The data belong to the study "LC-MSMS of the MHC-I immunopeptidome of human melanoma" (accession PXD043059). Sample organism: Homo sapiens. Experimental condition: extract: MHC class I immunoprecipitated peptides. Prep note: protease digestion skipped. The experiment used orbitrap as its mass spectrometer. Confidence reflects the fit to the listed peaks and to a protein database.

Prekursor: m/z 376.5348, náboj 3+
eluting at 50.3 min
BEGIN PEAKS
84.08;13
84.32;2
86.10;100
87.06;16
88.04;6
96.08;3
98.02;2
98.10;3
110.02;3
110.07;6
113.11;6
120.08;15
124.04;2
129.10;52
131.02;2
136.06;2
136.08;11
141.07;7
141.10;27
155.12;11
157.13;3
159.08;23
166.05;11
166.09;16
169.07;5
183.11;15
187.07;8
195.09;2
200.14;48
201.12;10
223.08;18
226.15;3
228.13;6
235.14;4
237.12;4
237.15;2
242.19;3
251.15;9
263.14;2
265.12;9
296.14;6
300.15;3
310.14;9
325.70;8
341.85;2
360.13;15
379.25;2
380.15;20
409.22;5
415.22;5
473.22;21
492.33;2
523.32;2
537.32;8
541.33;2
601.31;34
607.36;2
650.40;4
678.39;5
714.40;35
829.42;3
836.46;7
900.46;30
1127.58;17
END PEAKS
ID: NIADIKIHGM[Oxidation], near certain, 99%
Elemental formula: C48H82N14O15S | Monoisotopic mass: 1126.5805 Da | Precursor mass error: +1.9 ppm | Bond coverage: 8 of 9 | Protein match: Intermembrane lipid transfer protein VPS13C (VPS13C, Q709C8) | Protein positions: 1618-1627 | Observed mass: 1126.583 Da
Interpreted peaks: 166.05 y1, 223.08 y2, 360.13 y3, 473.22 y4, 601.31 y5, 714.40 y6, 829.42 y7, 415.22 y7^2+, 900.46 y8, 228.13 b2, 159.08 y2-CH4SO, 296.14 y3-CH4SO, 409.22 y4-CH4SO, 537.32 y5-CH4SO, 650.40 y6-CH4SO, 836.46 y8-CH4SO, 87.06 a1, 200.14 a2, 1127.58 precursor, 187.07 internal AD, 195.09 internal HG, 242.19 internal IK, 251.15 internal IH, 300.15 internal IAD, 379.25 internal KIH, 492.33 internal IKIH, 84.08 Imm-K-NH3, 86.10 Imm-L/I, 88.04 Imm-D, 110.07 Imm-H